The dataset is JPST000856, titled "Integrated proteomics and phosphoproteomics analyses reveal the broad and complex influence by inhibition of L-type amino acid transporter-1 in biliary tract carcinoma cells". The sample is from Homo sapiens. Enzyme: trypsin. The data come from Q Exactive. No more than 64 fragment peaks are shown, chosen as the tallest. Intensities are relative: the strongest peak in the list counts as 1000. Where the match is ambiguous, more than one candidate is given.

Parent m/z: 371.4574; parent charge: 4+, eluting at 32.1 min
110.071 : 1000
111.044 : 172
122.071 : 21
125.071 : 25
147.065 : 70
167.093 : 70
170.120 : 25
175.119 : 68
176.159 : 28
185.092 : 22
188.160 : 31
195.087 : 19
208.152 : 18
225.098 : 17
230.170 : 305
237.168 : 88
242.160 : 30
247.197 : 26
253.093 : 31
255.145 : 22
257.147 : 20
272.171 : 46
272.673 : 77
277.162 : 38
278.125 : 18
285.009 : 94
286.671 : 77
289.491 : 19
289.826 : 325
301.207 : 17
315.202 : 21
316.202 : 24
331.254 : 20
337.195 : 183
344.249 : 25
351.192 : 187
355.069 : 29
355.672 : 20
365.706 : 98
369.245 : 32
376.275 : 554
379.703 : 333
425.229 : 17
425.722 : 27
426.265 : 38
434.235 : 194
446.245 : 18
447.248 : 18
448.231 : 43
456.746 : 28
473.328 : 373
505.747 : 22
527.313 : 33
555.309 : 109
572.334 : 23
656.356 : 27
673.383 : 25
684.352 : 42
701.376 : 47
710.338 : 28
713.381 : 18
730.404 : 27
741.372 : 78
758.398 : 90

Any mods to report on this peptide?
Modified: yes (a TMT 6/10/11-plex tag on the N-terminus and a TMT 6/10/11-plex tag on K9).

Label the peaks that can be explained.
H immonium at 110.071, y1 at 376.275, y2 at 473.328, b5++ at 379.703, tag ion at 230.170, b4++ at 351.192, b3-NH3 at 555.309, b5 at 758.398, y2++ at 237.168, b5-NH3 at 741.372, b3++ at 286.671, int(GH-CO) at 167.093, b4 at 701.376, b6++ at 448.231, b4-NH3 at 684.352, b2-NH3 at 426.265, int(HD) at 253.093, a5 at 730.404, a4 at 673.383, b3 at 572.334, b7++ at 505.747, int(GH) at 195.087, int(HD-CO) at 225.098

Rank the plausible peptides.
[+229.1629]-RGEEGHDPK[+229.1629]
Est. probability: 0.99

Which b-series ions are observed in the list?
b3, b4, b5, b6 and b7.

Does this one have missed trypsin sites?
The chain stayed uncut after R1, which makes 1.